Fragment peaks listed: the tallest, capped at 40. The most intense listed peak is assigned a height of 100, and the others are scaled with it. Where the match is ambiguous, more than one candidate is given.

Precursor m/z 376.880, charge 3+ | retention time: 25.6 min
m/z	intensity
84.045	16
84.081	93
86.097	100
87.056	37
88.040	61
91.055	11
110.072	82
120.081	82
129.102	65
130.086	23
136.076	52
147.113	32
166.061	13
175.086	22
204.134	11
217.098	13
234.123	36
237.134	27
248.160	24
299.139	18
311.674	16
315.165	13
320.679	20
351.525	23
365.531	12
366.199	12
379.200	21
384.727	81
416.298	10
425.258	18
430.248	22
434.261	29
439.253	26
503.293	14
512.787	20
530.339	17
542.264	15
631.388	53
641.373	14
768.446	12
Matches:
1) NFVHTNLRK (0.99)
Matched intensity: 63% | Cleavages seen: 6 of 8 | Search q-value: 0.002 | Neutral mass: 1127.618 Da | Residues whose order the peaks leave open: N1-F2, L7-R8
Interpreted peaks: 147.113 y1, 416.298 y3, 530.339 y4, 631.388 y5, 768.446 y6, 384.727 y6 2+, 434.261 y7 2+, 129.102 y1-H2O, 130.086 y1-NH3, 425.258 y7-H2O 2+, 87.056 a1, 234.123 a2, 237.134 int VH, 84.081 imm(K-NH3), 86.097 imm(L/I), 110.072 imm(H), 120.081 imm(F)

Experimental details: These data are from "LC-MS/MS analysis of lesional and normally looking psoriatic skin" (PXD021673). In terms of species, the sample is from Homo sapiens. Sample conditions: material: healthy skin; clinical group: healthy volunteer. The digesting enzyme was trypsin. Tandem mass spectra were obtained on Q Exactive by means of HCD fragmentation.